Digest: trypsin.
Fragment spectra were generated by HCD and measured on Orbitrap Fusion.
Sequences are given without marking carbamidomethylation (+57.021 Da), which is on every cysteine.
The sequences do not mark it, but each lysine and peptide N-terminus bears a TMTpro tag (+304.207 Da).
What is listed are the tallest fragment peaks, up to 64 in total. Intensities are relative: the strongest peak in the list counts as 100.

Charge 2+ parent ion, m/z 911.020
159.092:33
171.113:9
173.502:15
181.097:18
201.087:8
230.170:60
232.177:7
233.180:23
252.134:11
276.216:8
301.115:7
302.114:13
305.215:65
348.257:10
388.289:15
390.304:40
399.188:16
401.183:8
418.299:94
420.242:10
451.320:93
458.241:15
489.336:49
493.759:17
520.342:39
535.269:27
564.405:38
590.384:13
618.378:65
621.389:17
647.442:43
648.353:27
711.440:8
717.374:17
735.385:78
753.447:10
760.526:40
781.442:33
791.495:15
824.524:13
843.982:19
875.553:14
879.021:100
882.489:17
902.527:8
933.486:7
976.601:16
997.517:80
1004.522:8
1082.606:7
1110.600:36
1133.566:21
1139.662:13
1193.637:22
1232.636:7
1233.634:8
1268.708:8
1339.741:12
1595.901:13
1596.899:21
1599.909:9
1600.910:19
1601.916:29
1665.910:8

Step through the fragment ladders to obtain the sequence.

Since the precursor at m/z 911.020 has charge 2+, its neutral mass is 1820.025 Da.

The y ladder begins at 19.018 (water plus a proton) and is read from the C-terminus:
y1 451.320: +432.302 = K(+304.21)
y2 564.405: +113.085 = L/I
y3 711.440: +147.035 = M(+15.99)
y4 824.524: +113.084 = L/I
From the last y ion to the whole peptide (MH+): 996.51 = a stretch of undetermined residues

Stepping through the b ions from the N-terminus, beginning from a proton (1.007):
b1 418.299: +417.292 = L/I with the terminal +304.21
b2 489.336: +71.037 = A
b3 618.378: +129.042 = E
b4 781.442: +163.064 = Y
b5 882.489: +101.047 = T
b6 997.517: +115.028 = D
b7 1110.600: +113.083 = L/I
MH+ less water exceeds the last b ion by 692.42, corresponding to a stretch of undetermined residues

The match is LAEYTDLM(ox)LK (calculated mass 1820.025 Da). These steps cannot tell L from I.

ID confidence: firm, 99%
Assigned peaks:
305.215: cleaved tag
390.304: a1
418.299: b1
451.320: y1
489.336: b2
564.405: y2
590.384: a3
618.378: b3
647.442: y3-CH4SO
711.440: y3
753.447: a4
760.526: y4-CH4SO
781.442: b4
824.524: y4
875.553: y5-CH4SO
879.021: precursor-CH4SO(2+)
882.489: b5
976.601: y6-CH4SO
997.517: b6
1082.606: a7
1110.600: b7
1139.662: y7-CH4SO
1193.637: b8-CH4SO
1268.708: y8-CH4SO
1339.741: y9-CH4SO